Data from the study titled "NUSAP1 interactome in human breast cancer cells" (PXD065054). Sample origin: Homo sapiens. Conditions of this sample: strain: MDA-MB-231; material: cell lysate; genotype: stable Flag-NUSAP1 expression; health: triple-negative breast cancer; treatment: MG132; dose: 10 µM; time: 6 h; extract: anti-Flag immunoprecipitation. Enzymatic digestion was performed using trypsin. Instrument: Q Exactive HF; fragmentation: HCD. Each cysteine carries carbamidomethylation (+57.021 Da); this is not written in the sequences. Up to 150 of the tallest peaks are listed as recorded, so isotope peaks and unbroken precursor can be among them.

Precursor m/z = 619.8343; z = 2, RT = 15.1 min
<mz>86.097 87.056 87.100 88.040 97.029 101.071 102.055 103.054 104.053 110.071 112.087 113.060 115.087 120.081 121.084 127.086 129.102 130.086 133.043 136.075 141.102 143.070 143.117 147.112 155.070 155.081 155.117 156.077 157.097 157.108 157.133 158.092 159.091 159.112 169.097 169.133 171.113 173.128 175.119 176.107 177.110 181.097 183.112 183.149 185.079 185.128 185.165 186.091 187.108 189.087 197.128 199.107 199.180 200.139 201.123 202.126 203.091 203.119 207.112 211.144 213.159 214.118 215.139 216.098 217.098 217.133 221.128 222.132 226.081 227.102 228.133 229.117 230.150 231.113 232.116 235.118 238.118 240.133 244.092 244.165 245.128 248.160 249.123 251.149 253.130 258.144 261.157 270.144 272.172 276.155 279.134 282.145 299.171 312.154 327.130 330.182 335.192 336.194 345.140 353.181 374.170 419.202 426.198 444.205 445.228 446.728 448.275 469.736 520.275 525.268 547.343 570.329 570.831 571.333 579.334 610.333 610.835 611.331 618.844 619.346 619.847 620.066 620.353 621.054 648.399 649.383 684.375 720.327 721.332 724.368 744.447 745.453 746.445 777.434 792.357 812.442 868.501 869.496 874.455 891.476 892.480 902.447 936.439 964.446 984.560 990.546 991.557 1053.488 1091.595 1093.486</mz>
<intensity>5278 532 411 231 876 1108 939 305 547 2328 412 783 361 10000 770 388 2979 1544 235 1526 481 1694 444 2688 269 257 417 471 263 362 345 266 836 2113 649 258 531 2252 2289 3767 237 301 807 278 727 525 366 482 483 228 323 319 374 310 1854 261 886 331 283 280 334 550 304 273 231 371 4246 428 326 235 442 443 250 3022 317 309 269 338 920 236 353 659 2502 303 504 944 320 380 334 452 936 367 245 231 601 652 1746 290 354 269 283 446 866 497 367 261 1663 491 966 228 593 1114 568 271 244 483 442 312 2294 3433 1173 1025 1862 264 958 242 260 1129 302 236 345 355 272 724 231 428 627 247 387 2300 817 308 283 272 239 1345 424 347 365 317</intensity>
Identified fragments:
120.081 imm F
86.097 imm L/I
221.128 a2
231.113 b2-H2O
129.102 y1-H2O
147.112 y1
249.123 b2
891.476 y8
173.128 int. TV-CO
201.123 int. TV
335.192 y3
448.275 y4
130.086 y1-NH3
990.546 y9
102.055 imm E
244.092 int. NE
892.480 y8 isotope
183.112 int. TV-H2O
121.084 imm F isotope
777.434 y7
248.160 y2
330.182 b3-H2O
327.130 int. NET-H2O
547.343 y5
214.118 int. VN
87.056 imm N
444.205 int. TVNE
222.132 a2 isotope
991.557 y9 isotope
87.100 imm L/I isotope
874.455 y8-NH3
185.165 int. VL-CO
1091.595 y10
345.140 int. NET
213.159 int. VL
226.081 int. NE-H2O
232.116 b2-H2O isotope
336.194 y3 isotope
216.098 int. NE-CO
202.126 int. TV isotope
230.150 y2-H2O
189.087 int. ST
Top candidate: FTVNETVLSTK (secure)
Molecular formula: C55H91N13O19
Error: -1.1 ppm
Matched intensity: 47%
Backbone bonds with an ion: 9 of 10
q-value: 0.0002
From protein: Nucleolar pre-ribosomal-associated protein 1 (URB1, O60287)
Position in protein: 1966-1976